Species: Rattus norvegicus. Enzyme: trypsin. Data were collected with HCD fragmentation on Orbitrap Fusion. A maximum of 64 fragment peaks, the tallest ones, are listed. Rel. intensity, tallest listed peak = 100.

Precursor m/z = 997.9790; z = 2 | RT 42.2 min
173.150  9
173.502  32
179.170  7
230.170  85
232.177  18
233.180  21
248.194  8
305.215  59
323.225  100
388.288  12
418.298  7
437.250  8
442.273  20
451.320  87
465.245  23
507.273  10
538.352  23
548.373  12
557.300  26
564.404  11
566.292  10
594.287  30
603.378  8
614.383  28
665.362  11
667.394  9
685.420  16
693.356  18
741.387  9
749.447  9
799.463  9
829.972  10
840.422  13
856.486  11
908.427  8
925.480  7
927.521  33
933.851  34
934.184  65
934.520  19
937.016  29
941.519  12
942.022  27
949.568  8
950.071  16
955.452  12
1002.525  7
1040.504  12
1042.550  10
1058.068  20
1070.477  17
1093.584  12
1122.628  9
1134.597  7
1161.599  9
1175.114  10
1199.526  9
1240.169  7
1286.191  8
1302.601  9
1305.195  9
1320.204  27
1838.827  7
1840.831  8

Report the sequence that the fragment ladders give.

At charge 2+, a precursor m/z of 997.9790 gives a neutral mass of 1993.943 Da.

y ladder, read from the C-terminal end, beginning with water plus a proton (19.018):
y1 451.320: +432.302 = K(+304.21)
y2 538.352: +87.032 = S
y3 667.394: +129.042 = E
y5 925.480: +258.086 = a mass that would fit E + E
y6 1040.504: +115.024 = D
y8 1302.601: +262.097 = a gap that fits D + F, or M + M (order open)
Last y -> MH+ (whole peptide): 692.35 = residues left unassigned

b series, reading in from the N-terminus, initial value a proton (1.007):
b1 465.245: +464.238 = C(+57.02) with the terminal +304.21
b2 594.287: +129.042 = E
b3 693.356: +99.069 = V
b4 840.422: +147.066 = F
b5 955.452: +115.030 = D
b6 1070.477: +115.025 = D
b7 1199.526: +129.049 = E

The complement of y 667.394 lies 129.04 from b 1199.526: E

Matched peptide: [TMTpro]-C[Carbamidomethyl]EVFDDEEESK[TMTpro]. Calculated mass: 1993.944 Da.

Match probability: 99%
Fragment annotation: 305.215 cleaved tag; 437.250 a1; 451.320 y1; 465.245 b1; 538.352 y2; 566.292 a2; 594.287 b2; 665.362 a3; 667.394 y3; 693.356 b3; 840.422 b4; 925.480 y5; 955.452 b5; 1040.504 y6; 1070.477 b6; 1199.526 b7; 1302.601 y8